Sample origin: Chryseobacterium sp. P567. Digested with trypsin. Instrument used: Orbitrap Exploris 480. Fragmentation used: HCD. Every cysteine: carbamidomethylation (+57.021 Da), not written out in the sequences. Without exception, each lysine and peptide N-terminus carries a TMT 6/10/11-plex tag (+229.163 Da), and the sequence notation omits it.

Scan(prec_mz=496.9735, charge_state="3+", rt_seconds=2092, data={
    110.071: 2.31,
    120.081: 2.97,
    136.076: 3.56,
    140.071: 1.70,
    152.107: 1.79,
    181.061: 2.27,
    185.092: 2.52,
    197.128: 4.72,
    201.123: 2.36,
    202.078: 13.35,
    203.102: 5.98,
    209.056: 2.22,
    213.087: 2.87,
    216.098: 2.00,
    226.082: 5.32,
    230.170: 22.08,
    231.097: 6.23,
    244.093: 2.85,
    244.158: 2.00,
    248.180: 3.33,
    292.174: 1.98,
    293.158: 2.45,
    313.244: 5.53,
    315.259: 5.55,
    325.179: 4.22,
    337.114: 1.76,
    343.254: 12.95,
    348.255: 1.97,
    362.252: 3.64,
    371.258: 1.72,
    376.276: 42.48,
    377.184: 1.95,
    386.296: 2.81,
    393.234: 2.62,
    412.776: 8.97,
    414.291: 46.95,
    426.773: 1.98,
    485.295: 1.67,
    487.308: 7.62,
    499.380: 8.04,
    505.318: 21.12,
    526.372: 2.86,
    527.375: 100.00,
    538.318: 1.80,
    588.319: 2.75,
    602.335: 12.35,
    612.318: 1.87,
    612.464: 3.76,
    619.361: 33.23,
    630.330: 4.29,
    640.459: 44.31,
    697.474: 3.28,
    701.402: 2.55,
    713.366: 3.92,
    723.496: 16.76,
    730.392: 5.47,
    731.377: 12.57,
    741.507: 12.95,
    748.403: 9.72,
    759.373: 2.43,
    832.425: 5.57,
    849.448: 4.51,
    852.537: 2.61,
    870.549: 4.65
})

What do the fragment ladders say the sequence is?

Converting the precursor at m/z 496.9735 (3+) to neutral mass gives 1487.899 Da.

Starting from water plus a proton (19.018), the y series reads from the C-terminus:
y1 376.276: +357.258 = K(+229.16)
y2 505.318: +129.042 = E
y3 619.361: +114.043 = N
y4 748.403: +129.042 = E
y5 849.448: +101.045 = T
Remaining mass between the last y ion and MH+: 639.46 = an open gap

Start at 1.007 (a proton) and follow the b series from the N-terminus:
b1 343.254: +342.247 = L/I with the terminal +229.16
b2 414.291: +71.037 = A
b3 527.375: +113.084 = L/I
b4 640.459: +113.084 = L/I
b5 741.507: +101.048 = T
b6 870.549: +129.042 = E
Last b ion to MH+ minus water: 600.35 = an open gap

Matched to IALLTENEK, 1487.896 Da calc. Caveat: nothing in these steps tells L from I.

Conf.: 0.99
Annotation: {"y1": 376.28, "y2": 505.32, "y3": 619.36, "y4": 748.40, "y5": 849.45, "y7 2+": 538.32, "b1": 343.25, "b2": 414.29, "b3": 527.38, "b4": 640.46, "b5": 741.51, "b6": 870.55, "y2-H2O": 487.31, "y2-H2O 2+": 244.16, "y3-NH3": 602.34, "y4-H2O": 730.39, "y4-NH3": 731.38, "y5-NH3": 832.43, "b5-H2O": 723.50, "b6-H2O": 852.54, "a1": 315.26, "a2": 386.30, "a3": 499.38, "a4": 612.46, "int(TE-CO)": 203.10, "int(TE-H2O)": 213.09, "int(EN-CO)": 216.10, "int(EN-H2O)": 226.08, "int(TE)": 231.10, "int(EN)": 244.09, "tag ion": 230.17}